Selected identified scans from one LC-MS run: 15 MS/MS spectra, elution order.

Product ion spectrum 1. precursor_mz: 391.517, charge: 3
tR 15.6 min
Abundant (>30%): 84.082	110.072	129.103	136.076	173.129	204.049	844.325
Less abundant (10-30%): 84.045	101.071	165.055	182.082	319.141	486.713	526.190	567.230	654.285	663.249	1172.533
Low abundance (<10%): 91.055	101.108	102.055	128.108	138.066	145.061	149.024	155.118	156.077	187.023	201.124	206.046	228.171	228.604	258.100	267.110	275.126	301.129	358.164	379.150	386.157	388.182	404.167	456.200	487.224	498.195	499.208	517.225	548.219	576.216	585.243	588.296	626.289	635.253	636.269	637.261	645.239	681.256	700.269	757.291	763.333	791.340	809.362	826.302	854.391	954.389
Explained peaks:
y1	182.08
y2	319.14
y3	456.20
y3^2	228.60
y4	585.24
y5	700.27
y6	757.29
y6^2	379.15
y7	844.33
y8^2	486.71
b2	201.12
b6	588.30
y2-H2O	301.13
y4-H2O	567.23
b9-H2O^2	487.22
a2	173.13
parent	1172.53
internal-SG	145.06
internal-VK	228.17
internal-EH	267.11
internal-HH	275.13
internal-EHH-H2O	386.16
internal-KSGD	388.18
internal-EHH	404.17
immonium E-H2O	84.05
immonium K-NH3	84.08
immonium K	101.11
immonium E	102.06
immonium H	110.07
immonium Y	136.08
Peptide: TVKSGDEHHY
P(correct): 99%
Other contenders: none close
Mods: none | Molecular formula: C50H73N15O18 | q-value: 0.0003

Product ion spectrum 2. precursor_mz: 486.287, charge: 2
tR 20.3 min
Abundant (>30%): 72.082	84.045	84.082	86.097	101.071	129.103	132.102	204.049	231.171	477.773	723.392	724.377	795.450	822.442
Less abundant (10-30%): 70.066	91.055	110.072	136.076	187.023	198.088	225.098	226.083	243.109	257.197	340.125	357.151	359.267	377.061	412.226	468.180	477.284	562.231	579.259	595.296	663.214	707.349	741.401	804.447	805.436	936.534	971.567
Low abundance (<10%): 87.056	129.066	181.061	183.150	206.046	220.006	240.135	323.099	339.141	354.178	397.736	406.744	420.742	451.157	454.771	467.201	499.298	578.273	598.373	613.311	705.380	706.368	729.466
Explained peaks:
y1	132.10
y2	231.17
y3	359.27
y6	729.47
b2	243.11
b3	357.15
b5	613.31
b6	741.40
b7^2	420.74
b2-H2O	225.10
b2-NH3	226.08
b3-H2O	339.14
b3-NH3	340.13
b4-H2O	467.20
b4-NH3	468.18
b5-H2O	595.30
b6-H2O	723.39
b6-NH3	724.38
b7-NH3^2	412.23
a1	101.07
parent-H2O^2	477.28
parent-NH3^2	477.77
parent	971.57
internal-KK	257.20
internal-NQKK	499.30
immonium V	72.08
immonium Q-NH3	84.05
immonium K-NH3	84.08
immonium L/I	86.10
immonium N	87.06
Peptide: QNNQKKVL
P(correct): 98%
Other contenders: none close
Mods: none | Molecular formula: C41H74N14O13 | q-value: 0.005

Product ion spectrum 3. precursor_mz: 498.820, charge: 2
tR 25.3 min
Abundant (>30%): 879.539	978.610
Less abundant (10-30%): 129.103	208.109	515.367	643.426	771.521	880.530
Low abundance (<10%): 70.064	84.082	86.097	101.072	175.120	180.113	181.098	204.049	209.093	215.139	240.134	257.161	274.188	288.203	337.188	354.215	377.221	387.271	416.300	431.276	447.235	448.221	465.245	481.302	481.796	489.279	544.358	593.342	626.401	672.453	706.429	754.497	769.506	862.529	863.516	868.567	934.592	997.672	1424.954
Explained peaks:
y2	274.19
y3	387.27
y4	515.37
y5	643.43
y6	771.52
y7	868.57
b3	354.22
y2-NH3	257.16
y5-NH3	626.40
y6-NH3	754.50
b2-H2O	208.11
b2-NH3	209.09
b3-NH3	337.19
b4-NH3	465.25
b5-NH3	593.34
b6-NH3	706.43
b7-NH3	862.53
b7-H2O^2	431.28
a1	101.07
immonium P	70.06
immonium K-NH3	84.08
immonium L/I	86.10
Peptide: QPKQKIRV
P(correct): 99%
Other contenders: none close
Mods: none | Molecular formula: C44H81N15O11 | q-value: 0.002

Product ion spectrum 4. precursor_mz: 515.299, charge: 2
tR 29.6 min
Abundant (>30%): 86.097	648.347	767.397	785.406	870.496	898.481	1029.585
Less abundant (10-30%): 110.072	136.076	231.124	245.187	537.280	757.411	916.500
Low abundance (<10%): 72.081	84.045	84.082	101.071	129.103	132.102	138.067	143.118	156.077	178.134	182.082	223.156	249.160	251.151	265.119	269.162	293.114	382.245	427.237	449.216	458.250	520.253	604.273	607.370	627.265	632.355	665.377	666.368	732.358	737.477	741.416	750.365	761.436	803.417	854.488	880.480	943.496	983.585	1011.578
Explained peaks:
y1	132.10
y2	245.19
y3	382.25
y6	737.48
b2	293.11
b3	449.22
b4	520.25
b5	648.35
b6	785.41
b7	898.48
b6-H2O	767.40
b7-H2O	880.48
a2	265.12
a6	757.41
a7	870.50
parent	1029.59
internal-HI-CO	223.16
internal-HI	251.15
immonium E-H2O	84.05
immonium K-NH3	84.08
immonium L/I	86.10
immonium H	110.07
immonium Y	136.08
Peptide: YERAKHIL
P(correct): 99%
Other contenders: none close
Mods: none | Molecular formula: C47H76N14O12 | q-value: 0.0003

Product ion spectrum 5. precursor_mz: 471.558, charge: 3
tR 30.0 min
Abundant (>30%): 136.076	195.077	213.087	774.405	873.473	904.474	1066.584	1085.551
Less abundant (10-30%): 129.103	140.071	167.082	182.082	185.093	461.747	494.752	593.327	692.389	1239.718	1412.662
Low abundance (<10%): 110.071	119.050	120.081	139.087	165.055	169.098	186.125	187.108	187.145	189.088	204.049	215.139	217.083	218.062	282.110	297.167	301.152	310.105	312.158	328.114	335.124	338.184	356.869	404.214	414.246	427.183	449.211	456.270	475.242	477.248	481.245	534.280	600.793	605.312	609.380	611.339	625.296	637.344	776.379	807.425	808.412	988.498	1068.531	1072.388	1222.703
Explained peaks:
y1	182.08
y4	481.25
y5	637.34
y6	774.41
y7	873.47
y8	988.50
y8^2	494.75
y9	1085.55
y10^2	600.79
b2	213.09
b3	328.11
y9-NH3	1068.53
b2-H2O	195.08
b3-H2O	310.11
a2	185.09
parent	1412.66
internal-GK	186.13
internal-TD-CO	189.09
internal-TD	217.08
internal-PDV	312.16
internal-DPDV	427.18
internal-RNGK	456.27
immonium H	110.07
immonium Y	136.08
Peptide: [-17.0265]-QTDPDVHRNGKY
P(correct): 99%
Other contenders: none close
Mods: cyclisation to pyroglutamate on the N-terminus | Molecular formula: C60H89N19O21 | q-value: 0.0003

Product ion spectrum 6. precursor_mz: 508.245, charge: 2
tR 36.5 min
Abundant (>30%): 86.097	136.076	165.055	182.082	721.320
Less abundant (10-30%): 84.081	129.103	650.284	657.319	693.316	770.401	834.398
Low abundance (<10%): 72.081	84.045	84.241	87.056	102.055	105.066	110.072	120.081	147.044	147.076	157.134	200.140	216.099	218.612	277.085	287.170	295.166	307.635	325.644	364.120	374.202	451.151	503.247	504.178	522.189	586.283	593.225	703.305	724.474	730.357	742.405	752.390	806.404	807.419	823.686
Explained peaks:
y1	182.08
y2	295.17
b2	200.14
b3	287.17
b4	374.20
b5	503.25
b6	650.28
b6^2	325.64
b7	721.32
b8	834.40
b6-CH4SO	586.28
b7-CH4SO	657.32
b7-H2O	703.31
b8-CH4SO	770.40
a8	806.40
internal-EM[+15.9949]	277.09
internal-SEM[+15.9949]	364.12
internal-SSEM[+15.9949]	451.15
immonium E-H2O	84.05
immonium K-NH3	84.08
immonium L/I	86.10
immonium E	102.06
immonium Y	136.08
Peptide: KASSEM[+15.9949]ALY
P(correct): 99%
Other contenders: none close
Mods: oxidation on M6 | Molecular formula: C43H70N10O16S | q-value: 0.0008

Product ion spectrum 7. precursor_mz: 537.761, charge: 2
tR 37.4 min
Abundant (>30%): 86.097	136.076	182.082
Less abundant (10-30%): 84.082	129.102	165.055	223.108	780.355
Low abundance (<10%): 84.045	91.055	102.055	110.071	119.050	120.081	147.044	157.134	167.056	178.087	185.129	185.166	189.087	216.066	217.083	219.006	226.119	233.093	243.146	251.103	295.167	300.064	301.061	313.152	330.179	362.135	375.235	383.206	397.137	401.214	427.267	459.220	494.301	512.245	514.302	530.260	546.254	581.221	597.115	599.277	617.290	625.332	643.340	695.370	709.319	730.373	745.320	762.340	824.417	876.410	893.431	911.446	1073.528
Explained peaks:
y1	182.08
y2	295.17
y4	494.30
y6	695.37
y7	824.42
y8	911.45
b2	251.10
b5	581.22
b6	709.32
b7	780.36
b8	893.43
b2-H2O	233.09
b3-H2O	362.14
b7-H2O	762.34
b8-NH3	876.41
a2	223.11
internal-AI-CO	157.13
internal-AI	185.13
internal-SE-CO	189.09
internal-SE	217.08
internal-NK	243.15
internal-SNK	330.18
internal-SNKA	401.21
internal-NKAI	427.27
internal-ESNK	459.22
immonium E-H2O	84.05
immonium K-NH3	84.08
immonium L/I	86.10
immonium E	102.06
immonium Y	136.08
Peptide: YSESNKAIY
P(correct): 99%
Other contenders: none close
Mods: none | Molecular formula: C48H71N11O17 | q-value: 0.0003

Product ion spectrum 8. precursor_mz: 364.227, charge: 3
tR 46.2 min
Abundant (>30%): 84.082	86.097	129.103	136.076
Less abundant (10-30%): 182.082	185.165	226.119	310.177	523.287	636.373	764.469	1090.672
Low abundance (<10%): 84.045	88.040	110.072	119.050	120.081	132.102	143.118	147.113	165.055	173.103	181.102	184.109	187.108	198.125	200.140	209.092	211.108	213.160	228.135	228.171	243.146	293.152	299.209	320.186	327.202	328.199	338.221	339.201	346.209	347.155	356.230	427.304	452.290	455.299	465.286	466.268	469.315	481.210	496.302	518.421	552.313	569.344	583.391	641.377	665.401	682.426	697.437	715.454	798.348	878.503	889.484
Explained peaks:
y1	182.08
y2	310.18
y4	466.27
y5	523.29
y6	636.37
y7	764.47
y8	878.50
y9^2	496.30
b2	213.16
b3	327.20
b4	455.30
b7	682.43
y2-NH3	293.15
b7-NH3	665.40
a2	185.17
a3	299.21
a4	427.30
internal-LN-CO	200.14
internal-LN	228.14
internal-VK	228.17
internal-NK	243.15
internal-LNK	356.23
internal-LNKL	469.32
immonium K-NH3	84.08
immonium L/I	86.10
immonium Y	136.08
Peptide: VLNKLGGVKY
P(correct): 99%
Other contenders: none close
Mods: none | Molecular formula: C51H87N13O13 | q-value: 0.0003

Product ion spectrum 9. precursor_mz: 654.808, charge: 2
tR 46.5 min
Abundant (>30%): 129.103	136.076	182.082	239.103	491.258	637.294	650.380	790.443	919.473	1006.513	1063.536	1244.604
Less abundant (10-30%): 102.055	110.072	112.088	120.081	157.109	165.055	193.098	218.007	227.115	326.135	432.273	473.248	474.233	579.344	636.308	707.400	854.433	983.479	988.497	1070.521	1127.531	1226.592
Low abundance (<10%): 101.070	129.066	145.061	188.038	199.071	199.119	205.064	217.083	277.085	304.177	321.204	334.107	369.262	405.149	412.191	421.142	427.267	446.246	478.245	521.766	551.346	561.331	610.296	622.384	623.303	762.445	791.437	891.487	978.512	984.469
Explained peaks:
y1	182.08
y2	239.10
y3	326.14
b2	304.18
b3	432.27
b4	579.34
b5	650.38
b6	707.40
b7	854.43
b8	983.48
b10	1127.53
b4-H2O	561.33
b7-CH4SO	790.44
b9-CH4SO	1006.51
b10-CH4SO	1063.54
a4	551.35
a5	622.38
internal-GM[+15.9949]E	334.11
internal-GM[+15.9949]ES	421.14
immonium E	102.06
immonium R-NH3	112.09
immonium F	120.08
immonium Y	136.08
Peptide: RFKFAGM[+15.9949]ESGY
P(correct): 99%
Other contenders: none close
Mods: oxidation on M7 | Molecular formula: C59H85N15O17S | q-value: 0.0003

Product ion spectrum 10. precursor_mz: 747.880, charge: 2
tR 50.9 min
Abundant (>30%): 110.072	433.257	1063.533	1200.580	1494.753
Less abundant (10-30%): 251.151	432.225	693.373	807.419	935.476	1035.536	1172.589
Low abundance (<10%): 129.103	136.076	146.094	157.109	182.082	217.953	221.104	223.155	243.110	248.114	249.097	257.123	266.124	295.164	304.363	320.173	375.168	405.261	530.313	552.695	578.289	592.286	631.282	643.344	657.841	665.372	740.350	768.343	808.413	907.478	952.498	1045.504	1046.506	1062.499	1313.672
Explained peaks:
y1	182.08
y2	295.16
y3	432.23
y8	1062.50
b2	320.17
b3	433.26
b4	530.31
b5	693.37
b6	807.42
b7	935.48
b8	1063.53
b9	1200.58
b10	1313.67
b8-H2O	1045.50
b8-NH3	1046.51
b9-NH3^2	592.29
a3	405.26
a7	907.48
a8	1035.54
parent	1494.75
internal-HL-CO	223.16
internal-NQ	243.11
internal-HL	251.15
internal-QQ	257.12
internal-QH	266.12
internal-PYN	375.17
internal-PYNQQ	631.28
internal-PYNQQH	768.34
immonium H	110.07
immonium Y	136.08
Peptide: RYLPYNQQHLY
P(correct): 99%
Other contenders: none close
Mods: none | Molecular formula: C70H99N19O18 | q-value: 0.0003

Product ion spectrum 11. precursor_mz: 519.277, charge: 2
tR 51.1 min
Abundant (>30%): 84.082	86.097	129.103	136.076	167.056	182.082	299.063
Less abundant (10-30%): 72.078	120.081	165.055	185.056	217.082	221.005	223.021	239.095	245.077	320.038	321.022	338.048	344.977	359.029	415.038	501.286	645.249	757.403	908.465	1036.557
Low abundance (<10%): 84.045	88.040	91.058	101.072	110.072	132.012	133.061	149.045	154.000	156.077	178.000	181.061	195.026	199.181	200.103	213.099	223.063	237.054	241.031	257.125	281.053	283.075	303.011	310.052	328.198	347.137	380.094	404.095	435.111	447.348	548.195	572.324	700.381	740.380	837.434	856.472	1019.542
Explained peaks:
y1	182.08
b5	501.29
b6	572.32
b7	700.38
b8	757.40
b9	856.47
b8-NH3	740.38
internal-AQG	257.13
immonium Q-NH3	84.05
immonium K-NH3	84.08
immonium L/I	86.10
immonium Q	101.07
immonium Y	136.08
Peptide: KMAGIAQGVY
P(correct): 99%
Other contenders: none close
Mods: none | Molecular formula: C46H76N12O13S | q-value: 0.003

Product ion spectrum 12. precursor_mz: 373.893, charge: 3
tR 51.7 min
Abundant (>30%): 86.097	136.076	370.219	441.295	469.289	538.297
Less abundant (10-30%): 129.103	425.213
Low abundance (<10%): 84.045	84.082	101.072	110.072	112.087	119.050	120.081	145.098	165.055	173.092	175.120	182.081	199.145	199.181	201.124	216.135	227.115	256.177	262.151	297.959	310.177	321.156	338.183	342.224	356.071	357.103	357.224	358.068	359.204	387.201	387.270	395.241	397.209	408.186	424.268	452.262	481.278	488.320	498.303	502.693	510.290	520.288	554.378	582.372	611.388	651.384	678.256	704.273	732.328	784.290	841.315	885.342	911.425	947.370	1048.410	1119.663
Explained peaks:
y1	182.08
y2	338.18
y3	425.21
y4	538.30
y5	651.38
b2	256.18
b3	370.22
b4	469.29
b5	582.37
y2-NH3	321.16
y3-NH3	408.19
y4-H2O	520.29
b4-NH3	452.26
a3	342.22
a4	441.30
a5	554.38
parent	1119.66
internal-LS	201.12
internal-LSR	357.22
immonium L/I	86.10
immonium R-NH3	112.09
immonium Y	136.08
Peptide: RVNVLLSRY
P(correct): 99%
Other contenders: none close
Mods: none | Molecular formula: C50H86N16O13 | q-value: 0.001

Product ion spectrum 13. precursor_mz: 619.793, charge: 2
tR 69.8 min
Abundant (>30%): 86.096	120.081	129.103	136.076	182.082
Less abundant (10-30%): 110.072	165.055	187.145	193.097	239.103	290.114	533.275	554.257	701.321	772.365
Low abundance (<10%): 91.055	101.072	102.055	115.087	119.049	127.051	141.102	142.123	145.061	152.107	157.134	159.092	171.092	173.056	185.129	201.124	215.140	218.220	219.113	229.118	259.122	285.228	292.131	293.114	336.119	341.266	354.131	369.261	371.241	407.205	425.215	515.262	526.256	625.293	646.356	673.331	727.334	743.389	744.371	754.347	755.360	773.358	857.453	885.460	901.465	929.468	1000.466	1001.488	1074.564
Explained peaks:
y1	182.08
y2	239.10
y3	354.13
b4	425.22
b5	554.26
b6	701.32
b7	772.37
b9	1000.47
y3-H2O	336.12
b4-H2O	407.21
b7-H2O	754.35
a6	673.33
a7	744.37
internal-DG-CO	145.06
internal-AI-CO	157.13
internal-DG	173.06
internal-AI	185.13
internal-ID-CO	201.12
internal-FA	219.11
internal-ID	229.12
immonium L/I	86.10
immonium Q	101.07
immonium E	102.06
immonium F	120.08
immonium Y	136.08
Peptide: [-17.0265]-QQKGEFAIDGY
P(correct): 99%
Other contenders: none close
Mods: cyclisation to pyroglutamate on the N-terminus | Molecular formula: C56H79N13O19 | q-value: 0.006

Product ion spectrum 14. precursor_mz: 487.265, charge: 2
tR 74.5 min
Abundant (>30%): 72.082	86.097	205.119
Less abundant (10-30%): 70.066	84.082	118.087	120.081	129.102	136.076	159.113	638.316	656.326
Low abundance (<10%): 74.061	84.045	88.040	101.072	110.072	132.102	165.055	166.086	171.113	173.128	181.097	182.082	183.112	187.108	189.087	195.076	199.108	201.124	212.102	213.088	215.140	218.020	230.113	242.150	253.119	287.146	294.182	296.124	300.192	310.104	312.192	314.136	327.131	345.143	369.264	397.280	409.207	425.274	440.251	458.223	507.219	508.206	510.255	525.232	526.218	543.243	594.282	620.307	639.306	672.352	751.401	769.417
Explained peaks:
y1	118.09
y2	205.12
b2	230.11
b3	345.14
b5	543.24
b6	656.33
b7	769.42
y2-H2O	187.11
y3-H2O	300.19
b2-H2O	212.10
b2-NH3	213.09
b3-H2O	327.13
b5-H2O	525.23
b5-NH3	526.22
b6-H2O	638.32
b6-NH3	639.31
b7-H2O	751.40
a1	101.07
internal-PT-CO	171.11
internal-LS-CO	173.13
internal-PT-H2O	181.10
internal-LS-H2O	183.11
internal-PT	199.11
internal-LS	201.12
internal-TL	215.14
internal-PTL-H2O	294.18
internal-TDP-H2O	296.12
internal-PTL	312.19
internal-TDP	314.14
internal-PTLL	425.27
immonium P	70.07
immonium V	72.08
immonium T	74.06
immonium Q-NH3	84.05
immonium L/I	86.10
immonium D	88.04
Peptide: QTDPTLLSV
P(correct): 99%
Other contenders: none close
Mods: none | Molecular formula: C42H72N10O16 | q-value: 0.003

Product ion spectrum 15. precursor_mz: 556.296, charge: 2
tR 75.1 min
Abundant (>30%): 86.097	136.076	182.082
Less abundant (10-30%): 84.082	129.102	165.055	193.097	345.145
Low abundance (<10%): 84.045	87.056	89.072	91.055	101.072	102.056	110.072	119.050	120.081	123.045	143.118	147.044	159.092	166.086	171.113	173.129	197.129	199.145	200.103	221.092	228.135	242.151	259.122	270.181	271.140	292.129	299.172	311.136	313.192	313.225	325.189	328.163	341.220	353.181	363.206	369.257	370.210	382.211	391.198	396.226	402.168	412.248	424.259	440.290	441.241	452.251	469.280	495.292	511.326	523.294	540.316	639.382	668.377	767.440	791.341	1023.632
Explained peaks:
y1	182.08
y2	345.15
y3	402.17
b2	200.10
b3	271.14
b4	328.16
b5	441.24
b6	540.32
b7	639.38
b9	767.44
b4-NH3	311.14
b6-NH3	523.29
internal-GL-CO	143.12
internal-GL	171.11
internal-GY-CO	193.10
internal-VV	199.15
internal-GY	221.09
internal-VAG	228.14
internal-AGL	242.15
internal-GLV	270.18
internal-AGY	292.13
internal-AGLV	341.22
internal-QAGL	370.21
internal-VAGY	391.20
immonium Q-NH3	84.05
immonium L/I	86.10
immonium Q	101.07
immonium Y	136.08
Peptide: AQAGLVVAGYY
P(correct): 99%
Other contenders: none close
Mods: none | Molecular formula: C52H78N12O15 | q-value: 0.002

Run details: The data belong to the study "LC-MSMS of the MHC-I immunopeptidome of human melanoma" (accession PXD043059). Organism: Homo sapiens. Conditions of this sample: extract: MHC class I immunoprecipitated peptides. Digestion protocol: none (no protease). Which instrument? orbitrap.